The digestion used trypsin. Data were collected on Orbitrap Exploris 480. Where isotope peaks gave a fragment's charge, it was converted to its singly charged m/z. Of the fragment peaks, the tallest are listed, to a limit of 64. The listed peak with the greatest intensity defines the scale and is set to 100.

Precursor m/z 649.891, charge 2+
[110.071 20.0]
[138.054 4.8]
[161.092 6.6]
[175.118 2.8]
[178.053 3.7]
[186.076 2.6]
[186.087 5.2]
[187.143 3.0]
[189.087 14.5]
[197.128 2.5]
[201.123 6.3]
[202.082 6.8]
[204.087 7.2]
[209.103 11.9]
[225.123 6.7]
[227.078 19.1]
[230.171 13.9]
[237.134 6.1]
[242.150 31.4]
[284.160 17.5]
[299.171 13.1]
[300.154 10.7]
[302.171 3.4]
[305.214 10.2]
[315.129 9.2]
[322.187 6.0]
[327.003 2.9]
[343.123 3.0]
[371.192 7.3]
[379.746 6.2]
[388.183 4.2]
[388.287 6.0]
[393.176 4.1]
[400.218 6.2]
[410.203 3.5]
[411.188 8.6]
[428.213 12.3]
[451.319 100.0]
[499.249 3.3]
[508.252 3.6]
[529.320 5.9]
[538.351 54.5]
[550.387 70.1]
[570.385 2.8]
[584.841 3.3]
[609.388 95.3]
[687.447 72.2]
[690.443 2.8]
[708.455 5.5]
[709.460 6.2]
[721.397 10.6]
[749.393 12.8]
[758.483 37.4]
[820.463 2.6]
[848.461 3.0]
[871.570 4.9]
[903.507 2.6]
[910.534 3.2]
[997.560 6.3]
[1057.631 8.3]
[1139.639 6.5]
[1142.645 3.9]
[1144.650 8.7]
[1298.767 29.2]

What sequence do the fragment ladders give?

The precursor's neutral mass is 1297.767 Da, given m/z 649.891 and charge 2+.

For the y series, read from the C-terminus and start from water plus a proton (19.018):
y1 451.319: +432.301 = K(+304.21)
y2 550.387: +99.068 = V
y3 687.447: +137.060 = H
y4 758.483: +71.036 = A
y5 871.570: +113.087 = L/I
y(n) 1057.631: +186.061 = a mass that would fit W, or A + D, or E + G
Remaining mass between the last y ion and MH+: 241.14 = a mass that would fit L/I + Q

b series from the N-terminal end, starting value H+ (1.007):
b2 242.150: +241.143 = a mass that would fit L/I + Q
b3 299.171: +57.021 = G
b4 428.213: +129.042 = E
b(n) 749.393: +321.180 = residues left unassigned
b(n) 848.461: +99.068 = V
Delta (MH+ - H2O - last b): 432.30 = K(+304.21)

These singly charged ions give only part of the sequence: <241.143>GELAHVK[TMTpro]. I and L are not distinguished.

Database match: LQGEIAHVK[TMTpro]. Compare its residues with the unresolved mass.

The gap of 241.143 is LQ, calculated 241.143.
Peptide mass: 1297.768 Da (calculated).

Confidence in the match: high
Peak labels: {"y1": 451.319, "y3": 687.447, "y2": 550.387, "y4": 758.483, "b2": 242.150, "prec": 1298.767, "imm(H)": 110.071, "b3": 299.171, "b7": 749.393, "b4": 428.213, "internal-AH": 209.103, "internal-GEI": 300.154, "a7": 721.397, "intact tag": 305.214, "internal-QGE": 315.129, "b4-NH3": 411.188, "y7": 1057.631, "internal-GEIA": 371.192, "b2-NH3": 225.123, "a4": 400.218, "y4^2": 379.746, "internal-HV": 237.134, "internal-IAH": 322.187, "y7^2": 529.320, "internal-QG": 186.087, "y5": 871.570, "b4-H2O": 410.203, "b8": 848.461, "a8": 820.463}